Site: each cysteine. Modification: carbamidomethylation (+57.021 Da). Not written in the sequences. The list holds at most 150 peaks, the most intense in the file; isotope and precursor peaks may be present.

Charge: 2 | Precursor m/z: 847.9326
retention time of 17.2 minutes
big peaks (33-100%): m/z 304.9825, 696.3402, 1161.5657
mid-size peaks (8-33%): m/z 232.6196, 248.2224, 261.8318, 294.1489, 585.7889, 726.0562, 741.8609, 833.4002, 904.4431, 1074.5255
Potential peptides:
  VLPSHSGIAHPGHTER | 0.90
Mods: none
Monoisotopic mass: 1693.8649 Da
Bond coverage: 6 of 15
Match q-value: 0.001
What each peak is: y6 = 696.3402, y7 = 833.4002, y8 = 904.4431, y10 = 1074.5255, y11 = 1161.5657, y14^2 = 741.8609

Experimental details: The sample is from Mus musculus. Proteomic profiling of mouse male germ cells isolated at nine sub-stages of spermatogenesis, from spermatogonia through meiosis to round spermatids. Each sample's peptides were split into five high-pH fractions and each fraction was analysed three times. Recorded for this sample: material: male germ cells; fraction: fraction 3. Proteins were subjected to digestion with trypsin. Instrument = Q Exactive HF; fragmentation = HCD.